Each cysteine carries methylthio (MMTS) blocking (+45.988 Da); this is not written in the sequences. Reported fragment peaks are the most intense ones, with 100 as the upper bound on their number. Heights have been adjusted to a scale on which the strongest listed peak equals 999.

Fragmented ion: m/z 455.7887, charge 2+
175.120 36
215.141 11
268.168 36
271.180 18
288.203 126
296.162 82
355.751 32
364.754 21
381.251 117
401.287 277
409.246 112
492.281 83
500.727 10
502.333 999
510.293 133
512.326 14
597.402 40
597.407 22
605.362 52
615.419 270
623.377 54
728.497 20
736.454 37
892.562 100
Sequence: [-17.0265]-QALLTLLR
Assignment confidence: 99%
Modifications: cyclisation to pyroglutamate on the N-terminus
Intensity explained: 94%
Protein: Probable eukaryotic initiation factor 4A (Tb10.61.2130, Q388E8)
Residues: 401-408
Measured neutral mass: 909.563 Da
Marked peaks: y4 502.333; y3 401.287; y5 615.419; b5 510.293; y2 288.203; a4 381.251; b4 409.246; b5-H2O 492.281; b3 296.162; b6 623.377; b6-H2O 605.362; b7 736.454; y1 175.120; a3 268.168; y6-H2O(2+) 355.751; y5-H2O 597.407; y6(2+) 364.754; y6 728.497; y2-NH3 271.180; internal LT 215.141

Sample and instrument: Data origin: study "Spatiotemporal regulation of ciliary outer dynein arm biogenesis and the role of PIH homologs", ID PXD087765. The sample under study is from Trypanosoma brucei. Sample conditions: genotype: PIH1D1 RNAi knockdown. Enzyme: trypsin. Mass spectrometer used: TripleTOF 5600.